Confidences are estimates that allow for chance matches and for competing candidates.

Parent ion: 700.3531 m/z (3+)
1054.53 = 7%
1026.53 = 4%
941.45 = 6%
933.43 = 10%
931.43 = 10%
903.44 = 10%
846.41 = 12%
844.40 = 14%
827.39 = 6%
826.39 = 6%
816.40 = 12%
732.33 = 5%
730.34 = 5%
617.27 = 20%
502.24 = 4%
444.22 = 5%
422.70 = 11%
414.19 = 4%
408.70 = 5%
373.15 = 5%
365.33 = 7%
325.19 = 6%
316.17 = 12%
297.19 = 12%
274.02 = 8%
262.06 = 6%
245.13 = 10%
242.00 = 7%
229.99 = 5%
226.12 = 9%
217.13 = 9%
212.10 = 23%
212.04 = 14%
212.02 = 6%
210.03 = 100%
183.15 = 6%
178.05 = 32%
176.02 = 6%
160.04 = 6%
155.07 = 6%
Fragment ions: 816.40: y7, 408.70: y7^2+, 844.40: b8, 941.45: b9, 1054.53: b10
ID: NNGQITCLPLQTPCPDRTK [30%]
Measured neutral mass: 2098.037 Da

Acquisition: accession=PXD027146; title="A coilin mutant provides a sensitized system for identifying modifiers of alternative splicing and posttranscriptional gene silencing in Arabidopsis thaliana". The sample under study is from Arabidopsis thaliana. The enzyme used for digestion was trypsin. MS/MS on Q Exactive, fragmentation by HCD.